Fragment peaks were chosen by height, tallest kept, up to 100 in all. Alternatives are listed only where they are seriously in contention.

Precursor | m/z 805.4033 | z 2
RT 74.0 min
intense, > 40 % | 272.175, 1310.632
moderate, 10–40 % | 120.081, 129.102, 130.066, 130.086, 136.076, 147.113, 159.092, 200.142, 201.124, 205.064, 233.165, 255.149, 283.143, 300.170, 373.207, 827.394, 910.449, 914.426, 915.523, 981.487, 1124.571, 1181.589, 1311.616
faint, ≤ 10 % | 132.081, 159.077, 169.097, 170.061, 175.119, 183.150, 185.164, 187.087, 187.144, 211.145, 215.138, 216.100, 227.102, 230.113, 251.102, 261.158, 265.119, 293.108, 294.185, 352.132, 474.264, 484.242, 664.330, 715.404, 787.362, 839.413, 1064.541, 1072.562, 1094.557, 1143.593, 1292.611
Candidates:
1. WIEGPLSYYQPEK (confidence 0.90)
Mods: none; Theoretical neutral mass: 1608.7824 Da; Error: +6.0 ppm; Share of listed intensity explained: 59%; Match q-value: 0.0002; Protein: Fatty acid synthase (100121447, A0A7M7GC03)
Peaks accounted for: 147.113 -> y1; 373.207 -> y3; 664.330 -> y5; 827.394 -> y6; 914.426 -> y7; 1124.571 -> y9; 1181.589 -> y10; 1310.632 -> y11; 300.170 -> b2; 129.102 -> y1-H2O; 130.086 -> y1-NH3; 484.242 -> y4-NH3; 1292.611 -> y11-H2O; 272.175 -> a2; 183.150 -> internal PL-CO; 201.124 -> internal LS; 211.145 -> internal PL; 227.102 -> internal PE; 251.102 -> internal SY; 136.076 -> imm(Y); 159.092 -> imm(W)

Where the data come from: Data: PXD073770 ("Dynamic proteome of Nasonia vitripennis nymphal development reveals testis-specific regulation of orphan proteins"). The sample derives from Nasonia vitripennis. The protein sample was treated with trypsin for digestion. The mass spectrometer used for acquisition was Q Exactive HF.